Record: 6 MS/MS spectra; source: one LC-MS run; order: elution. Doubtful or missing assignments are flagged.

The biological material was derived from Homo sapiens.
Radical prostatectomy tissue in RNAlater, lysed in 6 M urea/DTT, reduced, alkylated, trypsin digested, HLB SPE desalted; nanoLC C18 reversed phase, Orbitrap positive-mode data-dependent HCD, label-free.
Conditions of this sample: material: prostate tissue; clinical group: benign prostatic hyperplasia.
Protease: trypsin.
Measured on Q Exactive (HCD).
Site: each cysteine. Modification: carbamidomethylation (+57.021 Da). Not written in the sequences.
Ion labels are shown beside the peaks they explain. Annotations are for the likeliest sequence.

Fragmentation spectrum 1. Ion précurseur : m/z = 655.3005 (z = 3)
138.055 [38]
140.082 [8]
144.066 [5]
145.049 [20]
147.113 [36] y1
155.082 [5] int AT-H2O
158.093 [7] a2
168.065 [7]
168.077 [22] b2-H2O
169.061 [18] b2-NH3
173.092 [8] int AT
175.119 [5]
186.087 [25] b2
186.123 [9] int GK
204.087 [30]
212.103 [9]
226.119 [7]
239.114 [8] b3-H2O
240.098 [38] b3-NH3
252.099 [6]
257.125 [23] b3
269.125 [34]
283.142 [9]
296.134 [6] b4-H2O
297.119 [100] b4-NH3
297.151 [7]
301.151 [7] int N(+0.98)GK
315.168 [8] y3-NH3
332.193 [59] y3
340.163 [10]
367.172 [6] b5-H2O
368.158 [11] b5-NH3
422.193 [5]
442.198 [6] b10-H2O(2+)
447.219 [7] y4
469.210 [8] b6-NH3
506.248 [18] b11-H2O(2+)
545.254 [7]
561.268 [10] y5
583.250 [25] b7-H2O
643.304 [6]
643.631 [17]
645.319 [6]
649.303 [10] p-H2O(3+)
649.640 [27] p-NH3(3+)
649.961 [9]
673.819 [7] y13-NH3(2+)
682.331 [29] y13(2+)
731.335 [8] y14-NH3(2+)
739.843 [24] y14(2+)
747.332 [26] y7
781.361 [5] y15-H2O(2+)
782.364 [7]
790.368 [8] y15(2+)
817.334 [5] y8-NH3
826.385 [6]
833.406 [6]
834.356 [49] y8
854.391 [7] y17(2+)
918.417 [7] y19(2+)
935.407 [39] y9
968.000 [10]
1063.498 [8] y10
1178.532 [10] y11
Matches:
1) QGAGATN(+0.98)GKDKTSGENDGQK (0.98)
PTMs: deamidation on N7
Precursor mass error: -4.2 ppm

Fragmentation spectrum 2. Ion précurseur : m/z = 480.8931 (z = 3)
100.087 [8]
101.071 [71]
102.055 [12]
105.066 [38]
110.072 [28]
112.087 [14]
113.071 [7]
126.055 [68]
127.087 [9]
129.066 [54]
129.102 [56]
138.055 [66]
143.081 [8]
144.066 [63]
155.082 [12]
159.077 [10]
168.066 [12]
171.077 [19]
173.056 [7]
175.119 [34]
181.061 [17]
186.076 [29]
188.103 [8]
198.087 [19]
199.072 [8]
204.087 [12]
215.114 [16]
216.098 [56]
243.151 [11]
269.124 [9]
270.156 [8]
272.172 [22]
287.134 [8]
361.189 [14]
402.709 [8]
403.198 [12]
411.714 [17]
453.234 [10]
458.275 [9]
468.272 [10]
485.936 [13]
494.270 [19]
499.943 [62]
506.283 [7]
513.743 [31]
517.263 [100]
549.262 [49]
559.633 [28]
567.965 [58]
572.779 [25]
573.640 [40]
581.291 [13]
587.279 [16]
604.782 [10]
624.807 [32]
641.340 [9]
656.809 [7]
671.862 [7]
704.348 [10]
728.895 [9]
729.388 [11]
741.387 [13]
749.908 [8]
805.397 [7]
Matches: unidentified

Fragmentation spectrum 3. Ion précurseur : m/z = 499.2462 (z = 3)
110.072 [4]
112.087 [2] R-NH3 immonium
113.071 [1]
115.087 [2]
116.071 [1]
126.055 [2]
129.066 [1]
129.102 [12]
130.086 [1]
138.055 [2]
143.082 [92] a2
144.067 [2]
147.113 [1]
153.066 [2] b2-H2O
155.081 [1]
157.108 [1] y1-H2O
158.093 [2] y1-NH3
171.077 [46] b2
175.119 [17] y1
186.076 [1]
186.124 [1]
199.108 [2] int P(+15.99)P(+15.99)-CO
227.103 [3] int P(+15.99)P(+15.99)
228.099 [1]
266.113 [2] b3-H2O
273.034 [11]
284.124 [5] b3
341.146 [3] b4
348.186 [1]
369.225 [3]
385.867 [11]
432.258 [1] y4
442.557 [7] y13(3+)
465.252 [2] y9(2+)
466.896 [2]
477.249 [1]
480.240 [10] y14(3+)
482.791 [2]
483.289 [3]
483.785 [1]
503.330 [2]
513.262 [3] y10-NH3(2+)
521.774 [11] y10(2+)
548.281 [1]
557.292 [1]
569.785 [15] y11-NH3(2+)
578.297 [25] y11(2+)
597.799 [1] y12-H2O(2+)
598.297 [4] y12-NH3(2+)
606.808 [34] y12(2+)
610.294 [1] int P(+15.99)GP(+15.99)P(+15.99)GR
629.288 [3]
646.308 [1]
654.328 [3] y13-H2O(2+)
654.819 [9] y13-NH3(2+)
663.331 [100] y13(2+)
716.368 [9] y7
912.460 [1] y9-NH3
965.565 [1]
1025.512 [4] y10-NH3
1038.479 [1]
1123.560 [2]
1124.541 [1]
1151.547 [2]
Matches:
1) GP(+15.99)P(+15.99)GP(+15.99)P(+15.99)GRP(+15.99)GNSGIR (0.75)

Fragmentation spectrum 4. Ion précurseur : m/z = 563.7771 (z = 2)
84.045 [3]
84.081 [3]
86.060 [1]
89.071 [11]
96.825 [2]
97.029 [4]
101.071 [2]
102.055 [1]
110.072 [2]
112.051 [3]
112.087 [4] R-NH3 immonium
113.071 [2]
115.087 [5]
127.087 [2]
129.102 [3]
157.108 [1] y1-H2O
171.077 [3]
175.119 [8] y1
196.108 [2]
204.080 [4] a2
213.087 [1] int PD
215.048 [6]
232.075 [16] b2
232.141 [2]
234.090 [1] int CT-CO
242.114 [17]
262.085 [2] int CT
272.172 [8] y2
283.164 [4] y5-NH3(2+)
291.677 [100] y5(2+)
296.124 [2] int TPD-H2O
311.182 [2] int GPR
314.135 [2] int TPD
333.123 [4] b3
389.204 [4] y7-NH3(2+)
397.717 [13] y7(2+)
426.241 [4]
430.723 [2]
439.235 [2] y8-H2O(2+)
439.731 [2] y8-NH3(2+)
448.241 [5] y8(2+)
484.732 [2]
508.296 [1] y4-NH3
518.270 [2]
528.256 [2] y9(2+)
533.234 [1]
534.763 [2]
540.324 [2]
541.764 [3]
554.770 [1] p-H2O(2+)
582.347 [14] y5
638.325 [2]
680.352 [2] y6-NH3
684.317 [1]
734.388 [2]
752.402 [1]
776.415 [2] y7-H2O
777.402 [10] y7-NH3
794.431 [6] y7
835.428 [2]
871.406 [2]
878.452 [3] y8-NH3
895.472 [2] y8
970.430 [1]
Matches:
1) ACTPDGPRPR (0.99)
PTMs: only the fixed ones
Precursor mass error: +4.2 ppm

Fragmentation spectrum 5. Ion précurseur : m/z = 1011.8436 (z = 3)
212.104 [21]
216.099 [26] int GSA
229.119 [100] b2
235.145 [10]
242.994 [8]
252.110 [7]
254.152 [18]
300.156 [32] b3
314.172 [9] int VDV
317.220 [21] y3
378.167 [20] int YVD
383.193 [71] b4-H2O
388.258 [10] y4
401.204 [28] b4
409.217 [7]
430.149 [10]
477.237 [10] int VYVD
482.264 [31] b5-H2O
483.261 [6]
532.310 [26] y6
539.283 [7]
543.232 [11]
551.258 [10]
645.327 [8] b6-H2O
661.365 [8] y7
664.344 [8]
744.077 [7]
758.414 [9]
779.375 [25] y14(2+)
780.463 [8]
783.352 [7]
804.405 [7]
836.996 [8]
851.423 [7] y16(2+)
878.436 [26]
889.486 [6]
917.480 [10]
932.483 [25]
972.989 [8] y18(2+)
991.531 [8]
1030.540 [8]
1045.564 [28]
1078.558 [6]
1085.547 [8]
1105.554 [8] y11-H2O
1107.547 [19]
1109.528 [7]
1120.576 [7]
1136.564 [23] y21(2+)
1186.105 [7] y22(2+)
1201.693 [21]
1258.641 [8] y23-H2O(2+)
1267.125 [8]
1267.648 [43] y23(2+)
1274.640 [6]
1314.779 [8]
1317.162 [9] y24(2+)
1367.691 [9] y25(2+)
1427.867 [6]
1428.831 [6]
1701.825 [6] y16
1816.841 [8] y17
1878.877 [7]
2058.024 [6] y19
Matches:
1) DLATVYVDVLKDSGRDYVSQ(+0.98)FEGSALGK (0.80)

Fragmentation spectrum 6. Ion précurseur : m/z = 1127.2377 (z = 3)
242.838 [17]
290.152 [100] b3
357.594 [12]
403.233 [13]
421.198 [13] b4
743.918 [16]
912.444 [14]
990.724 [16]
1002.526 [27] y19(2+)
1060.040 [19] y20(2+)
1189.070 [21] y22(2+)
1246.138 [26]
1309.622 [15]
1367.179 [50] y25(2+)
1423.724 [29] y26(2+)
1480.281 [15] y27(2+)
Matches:
1) AFAMIIDKLEEDINSSMTN(+0.98)STAASRPPVTLR (0.30)
2) AFAMIIDKLEEDIN(+0.98)SSMTNSTAASRPPVTLR (0.20)
The doubt is over which residue is modified.